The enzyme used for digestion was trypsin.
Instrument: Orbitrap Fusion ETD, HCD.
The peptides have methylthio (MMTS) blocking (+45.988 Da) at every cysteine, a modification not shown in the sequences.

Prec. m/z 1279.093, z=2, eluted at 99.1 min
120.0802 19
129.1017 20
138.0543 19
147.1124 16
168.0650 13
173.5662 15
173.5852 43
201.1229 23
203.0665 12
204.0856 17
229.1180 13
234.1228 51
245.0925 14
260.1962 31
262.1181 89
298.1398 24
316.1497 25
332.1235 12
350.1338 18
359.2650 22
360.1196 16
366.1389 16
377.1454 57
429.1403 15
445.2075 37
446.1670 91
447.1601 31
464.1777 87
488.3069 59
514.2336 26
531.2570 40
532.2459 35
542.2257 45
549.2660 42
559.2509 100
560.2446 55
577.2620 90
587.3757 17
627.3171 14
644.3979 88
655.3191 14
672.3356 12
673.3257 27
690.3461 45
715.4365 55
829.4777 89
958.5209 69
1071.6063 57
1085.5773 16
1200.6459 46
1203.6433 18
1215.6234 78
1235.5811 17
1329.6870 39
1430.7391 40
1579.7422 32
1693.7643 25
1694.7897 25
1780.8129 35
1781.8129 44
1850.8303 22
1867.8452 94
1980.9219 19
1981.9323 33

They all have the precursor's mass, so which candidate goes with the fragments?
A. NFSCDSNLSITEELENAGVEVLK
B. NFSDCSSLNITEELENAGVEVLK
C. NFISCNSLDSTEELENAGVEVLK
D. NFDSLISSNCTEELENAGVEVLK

D (NFDSLISSNCTEELENAGVEVLK). For the b and y ions, the match counts are 14 for A, 15 for B, 14 for C and 23 for D.

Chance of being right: 0.99
Peak identities:
120.0802	imm. F
129.1017	y1-18
147.1124	y1
201.1229	int(SL)
203.0665	int(DS)
229.1180	int(VE)
234.1228	a2
245.0925	b2-17
260.1962	y2
262.1181	b2
298.1398	int(DSL-18)
316.1497	int(DSL)
332.1235	int(FDS-18)
350.1338	int(FDS)
359.2650	y3
360.1196	b3-17
377.1454	b3
446.1670	b4-18
464.1777	b4
488.3069	y4
549.2660	a5
559.2509	b5-18
577.2620	b5
587.3757	y5
644.3979	y6
672.3356	b6-18
673.3257	b6-17
690.3461	b6
715.4365	y7
829.4777	y8
958.5209	y9
1071.6063	y10
1200.6459	y11
1329.6870	y12
1430.7391	y13
1579.7422	y14
1693.7643	y15
1780.8129	y16
1781.8129	y16 isotope
1850.8303	y17-17
1867.8452	y17
1980.9219	y18
1981.9323	y18 isotope